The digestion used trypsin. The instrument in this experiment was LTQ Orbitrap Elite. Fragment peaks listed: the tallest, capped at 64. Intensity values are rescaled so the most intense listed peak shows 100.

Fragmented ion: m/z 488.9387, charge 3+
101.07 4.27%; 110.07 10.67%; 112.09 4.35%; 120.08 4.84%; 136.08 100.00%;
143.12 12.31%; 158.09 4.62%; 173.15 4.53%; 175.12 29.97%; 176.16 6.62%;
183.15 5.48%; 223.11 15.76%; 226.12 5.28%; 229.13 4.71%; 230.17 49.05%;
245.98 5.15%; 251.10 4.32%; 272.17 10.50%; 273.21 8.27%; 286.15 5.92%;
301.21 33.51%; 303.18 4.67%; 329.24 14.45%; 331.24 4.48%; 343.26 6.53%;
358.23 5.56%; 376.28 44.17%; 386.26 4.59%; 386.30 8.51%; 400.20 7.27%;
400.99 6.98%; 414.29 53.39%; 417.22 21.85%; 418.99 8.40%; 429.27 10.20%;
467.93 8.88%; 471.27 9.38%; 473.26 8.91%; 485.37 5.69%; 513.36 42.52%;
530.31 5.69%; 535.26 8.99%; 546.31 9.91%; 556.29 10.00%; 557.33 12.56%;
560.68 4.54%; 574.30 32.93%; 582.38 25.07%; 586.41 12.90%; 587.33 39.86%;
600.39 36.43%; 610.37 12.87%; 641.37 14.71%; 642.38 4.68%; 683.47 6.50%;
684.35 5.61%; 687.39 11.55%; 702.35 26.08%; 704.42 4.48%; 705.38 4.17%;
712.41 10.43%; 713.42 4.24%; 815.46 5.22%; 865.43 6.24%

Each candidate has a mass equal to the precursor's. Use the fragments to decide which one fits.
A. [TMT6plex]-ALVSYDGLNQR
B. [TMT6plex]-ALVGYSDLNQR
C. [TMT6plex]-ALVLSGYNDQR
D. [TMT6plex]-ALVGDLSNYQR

A.

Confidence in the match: firm
Fragment matches:
Y immonium	136.08
b2	414.29
whole tag	230.17
b3	513.36
y5	587.33
b4	600.39
b1	301.21
y1	175.12
y6	702.35
b4-H2O	582.38
y3	417.22
int. SY-CO	223.11
a2	386.30
a1	273.21
y3-NH3	400.20
y2-NH3	286.15
a3	485.37
y2	303.18
y1-NH3	158.09
R-NH3 immonium	112.09
int. SY	251.10
Q immonium	101.07